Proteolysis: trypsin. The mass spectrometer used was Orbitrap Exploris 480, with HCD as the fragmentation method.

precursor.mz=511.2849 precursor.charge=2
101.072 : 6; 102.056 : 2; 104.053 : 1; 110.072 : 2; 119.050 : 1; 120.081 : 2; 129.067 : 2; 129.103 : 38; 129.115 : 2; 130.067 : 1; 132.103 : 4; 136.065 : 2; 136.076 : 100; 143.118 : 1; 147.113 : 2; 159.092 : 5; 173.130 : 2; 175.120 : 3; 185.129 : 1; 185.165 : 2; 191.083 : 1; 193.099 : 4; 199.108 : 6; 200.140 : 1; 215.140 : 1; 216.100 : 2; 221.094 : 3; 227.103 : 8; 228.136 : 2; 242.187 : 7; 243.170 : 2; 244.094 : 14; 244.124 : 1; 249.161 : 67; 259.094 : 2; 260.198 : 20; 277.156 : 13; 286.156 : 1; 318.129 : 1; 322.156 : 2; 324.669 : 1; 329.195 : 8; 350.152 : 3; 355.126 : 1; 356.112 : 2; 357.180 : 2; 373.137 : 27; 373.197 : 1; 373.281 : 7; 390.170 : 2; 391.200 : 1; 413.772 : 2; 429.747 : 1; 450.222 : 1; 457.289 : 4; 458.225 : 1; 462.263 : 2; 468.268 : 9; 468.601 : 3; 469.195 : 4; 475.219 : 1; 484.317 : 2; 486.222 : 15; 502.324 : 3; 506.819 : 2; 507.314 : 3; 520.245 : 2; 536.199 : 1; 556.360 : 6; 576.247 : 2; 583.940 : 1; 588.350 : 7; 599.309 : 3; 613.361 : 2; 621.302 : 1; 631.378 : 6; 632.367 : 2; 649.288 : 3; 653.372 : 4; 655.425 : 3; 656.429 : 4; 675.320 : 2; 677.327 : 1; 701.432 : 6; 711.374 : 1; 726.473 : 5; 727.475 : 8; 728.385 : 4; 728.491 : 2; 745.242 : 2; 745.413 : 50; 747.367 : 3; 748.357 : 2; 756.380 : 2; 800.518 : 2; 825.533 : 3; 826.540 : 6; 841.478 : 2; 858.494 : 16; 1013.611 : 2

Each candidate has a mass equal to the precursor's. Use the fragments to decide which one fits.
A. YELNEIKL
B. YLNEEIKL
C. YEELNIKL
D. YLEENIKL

B fits best.

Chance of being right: 99%
Annotated peaks: y1 at 132.103, y2 at 260.198, y3 at 373.281, y4 at 502.324, y5 at 631.378, y6 at 745.413, y7 at 858.494, y7 2+ at 429.747, b2 at 277.156, b3 at 391.200, b4 at 520.245, b5 at 649.288, y2-H2O at 242.187, y2-NH3 at 243.170, y4-H2O at 484.317, y5-H2O at 613.361, y6-NH3 at 728.385, y7-NH3 at 841.478, a2 at 249.161, int. LN-CO at 200.140, int. NE-CO at 216.100, int. LN at 228.136, int. NE at 244.094, int. EE at 259.094, int. NEE-H2O at 355.126, int. LNE at 357.180, int. NEE at 373.137, int. LNEE at 486.222, imm E at 102.056, imm Y at 136.076
Apparently also in the isolation window: GAPEYWVAVVKPGR (3+, m/z 510.28): b2 at 129.067, y1 at 175.120, y3 at 329.195, y4 at 457.289, y5 at 556.360, y6 at 655.425, y8 at 825.533